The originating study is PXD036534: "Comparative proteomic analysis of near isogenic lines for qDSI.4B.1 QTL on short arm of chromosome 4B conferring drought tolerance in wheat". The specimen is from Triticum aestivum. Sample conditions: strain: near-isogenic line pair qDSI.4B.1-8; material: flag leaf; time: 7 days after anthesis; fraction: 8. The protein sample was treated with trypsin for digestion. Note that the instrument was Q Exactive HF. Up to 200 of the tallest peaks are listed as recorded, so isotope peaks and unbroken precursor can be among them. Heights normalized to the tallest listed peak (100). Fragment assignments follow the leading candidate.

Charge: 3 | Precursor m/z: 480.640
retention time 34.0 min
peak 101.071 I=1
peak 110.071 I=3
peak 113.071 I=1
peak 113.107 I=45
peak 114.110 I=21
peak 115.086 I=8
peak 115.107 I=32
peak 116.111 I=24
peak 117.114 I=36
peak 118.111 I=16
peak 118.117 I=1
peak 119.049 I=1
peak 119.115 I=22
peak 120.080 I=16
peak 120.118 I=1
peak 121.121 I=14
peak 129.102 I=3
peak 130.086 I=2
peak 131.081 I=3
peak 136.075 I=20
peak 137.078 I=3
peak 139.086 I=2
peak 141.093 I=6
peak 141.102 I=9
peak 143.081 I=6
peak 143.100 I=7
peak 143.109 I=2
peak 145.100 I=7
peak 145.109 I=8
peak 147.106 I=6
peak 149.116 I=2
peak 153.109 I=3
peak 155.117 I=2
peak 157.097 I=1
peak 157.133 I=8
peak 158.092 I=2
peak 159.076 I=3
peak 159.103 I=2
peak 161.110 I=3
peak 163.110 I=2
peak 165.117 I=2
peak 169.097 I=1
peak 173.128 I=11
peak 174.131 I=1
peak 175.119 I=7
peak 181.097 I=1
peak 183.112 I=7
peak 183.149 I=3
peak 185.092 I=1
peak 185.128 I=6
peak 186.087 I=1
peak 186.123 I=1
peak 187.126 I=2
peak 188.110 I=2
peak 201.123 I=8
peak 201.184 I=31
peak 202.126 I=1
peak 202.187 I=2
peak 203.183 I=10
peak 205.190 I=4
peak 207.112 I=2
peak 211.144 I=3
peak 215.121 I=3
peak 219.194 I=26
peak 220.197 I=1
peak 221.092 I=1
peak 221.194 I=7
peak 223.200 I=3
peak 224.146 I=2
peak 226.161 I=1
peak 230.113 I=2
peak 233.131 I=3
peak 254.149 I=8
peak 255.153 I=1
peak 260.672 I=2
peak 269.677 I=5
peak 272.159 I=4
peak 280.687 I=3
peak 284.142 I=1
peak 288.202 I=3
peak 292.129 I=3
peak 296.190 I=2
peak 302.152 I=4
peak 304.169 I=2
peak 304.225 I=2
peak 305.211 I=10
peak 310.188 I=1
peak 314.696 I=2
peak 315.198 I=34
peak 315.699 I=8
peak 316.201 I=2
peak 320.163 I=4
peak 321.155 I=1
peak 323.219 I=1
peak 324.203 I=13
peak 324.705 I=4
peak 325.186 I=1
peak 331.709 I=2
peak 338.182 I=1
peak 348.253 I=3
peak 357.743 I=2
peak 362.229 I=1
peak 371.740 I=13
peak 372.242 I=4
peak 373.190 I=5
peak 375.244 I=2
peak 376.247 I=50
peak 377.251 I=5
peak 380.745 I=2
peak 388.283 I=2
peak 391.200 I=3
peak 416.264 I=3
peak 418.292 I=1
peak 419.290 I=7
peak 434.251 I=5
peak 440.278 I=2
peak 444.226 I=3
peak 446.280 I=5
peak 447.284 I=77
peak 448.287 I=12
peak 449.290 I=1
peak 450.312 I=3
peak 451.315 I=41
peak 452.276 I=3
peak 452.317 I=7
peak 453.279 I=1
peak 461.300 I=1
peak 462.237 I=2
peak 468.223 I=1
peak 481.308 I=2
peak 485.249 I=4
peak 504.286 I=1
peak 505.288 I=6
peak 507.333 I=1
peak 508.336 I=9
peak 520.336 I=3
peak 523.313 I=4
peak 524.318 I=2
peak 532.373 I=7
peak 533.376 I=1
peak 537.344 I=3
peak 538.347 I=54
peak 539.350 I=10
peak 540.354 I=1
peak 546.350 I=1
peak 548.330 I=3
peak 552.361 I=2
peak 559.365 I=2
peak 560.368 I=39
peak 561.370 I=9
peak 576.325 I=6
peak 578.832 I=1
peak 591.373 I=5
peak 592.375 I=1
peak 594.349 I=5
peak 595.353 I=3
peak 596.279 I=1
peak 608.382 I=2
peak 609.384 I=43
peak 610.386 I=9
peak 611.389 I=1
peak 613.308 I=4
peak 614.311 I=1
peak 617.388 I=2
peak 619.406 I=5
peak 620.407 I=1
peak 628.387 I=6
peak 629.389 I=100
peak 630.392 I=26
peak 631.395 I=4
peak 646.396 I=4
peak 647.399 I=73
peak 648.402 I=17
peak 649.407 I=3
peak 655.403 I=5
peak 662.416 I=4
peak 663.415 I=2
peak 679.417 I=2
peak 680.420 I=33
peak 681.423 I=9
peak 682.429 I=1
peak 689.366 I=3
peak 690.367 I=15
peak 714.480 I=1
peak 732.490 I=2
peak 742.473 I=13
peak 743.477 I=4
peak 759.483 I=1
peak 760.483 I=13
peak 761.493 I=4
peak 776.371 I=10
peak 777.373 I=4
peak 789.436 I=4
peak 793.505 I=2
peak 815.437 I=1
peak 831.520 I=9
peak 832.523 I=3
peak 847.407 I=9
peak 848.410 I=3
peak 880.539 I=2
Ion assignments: 451.315 y1, 226.161 y1 2+, 538.347 y2, 269.677 y2 2+, 609.384 y3, 680.420 y4, 793.505 y5, 880.539 y6, 376.247 b1, 447.284 b2, 560.368 b3, 647.399 b4, 760.483 b5, 831.520 b6, 520.336 y2-H2O, 260.672 y2-H2O 2+, 591.373 y3-H2O, 296.190 y3-H2O 2+, 662.416 y4-H2O, 331.709 y4-H2O 2+, 629.389 b4-H2O, 742.473 b5-H2O, 348.253 a1, 419.290 a2, 532.373 a3, 619.406 a4, 732.490 a5, 115.086 int(AA-CO), 131.081 int(AS-CO), 143.081 int(AA), 157.133 int(AI-CO), 159.076 int(AS), 173.128 int(IS-CO), 183.112 int(IS-H2O), 185.128 int(AI), 201.123 int(IS), 230.113 int(AAS), 254.149 int(AIS-H2O), 272.159 int(AIS), 305.211 tag ion, 113.107 reporter ion, 114.110 reporter ion, 115.107 reporter ion, 116.111 reporter ion, 117.114 reporter ion, 118.111 reporter ion, 118.117 reporter ion, 119.115 reporter ion, 120.118 reporter ion, 121.121 reporter ion, 174.131 int(IS-CO) M+1, 202.126 int(IS) M+1, 255.153 int(AIS-H2O) M+1, 377.251 b1 M+1, 448.287 b2 M+1, 449.290 b2 M+2, 452.317 y1 M+1, 533.376 a3 M+1, 539.350 y2 M+1, 540.354 y2 M+2, 561.370 b3 M+1, 592.375 y3-H2O M+1, 610.386 y3 M+1, 611.389 y3 M+2, 620.407 a4 M+1, 630.392 b4-H2O M+1, 631.395 b4-H2O M+2, 648.402 b4 M+1, 649.407 b4 M+2, 663.415 y4-H2O M+1, 681.423 y4 M+1, 682.429 y4 M+2, 743.477 b5-H2O M+1, 761.493 b5 M+1, 832.523 b6 M+1
Possible sequences:
* (itraq8)-AAISIAASK(itraq8) (very strong)
PTMs: an iTRAQ 8-plex tag on the N-terminus and an iTRAQ 8-plex tag on K9
Calculated mass: 1438.8969 Da
Matched intensity: 66%
Bonds covered: 8 of 8
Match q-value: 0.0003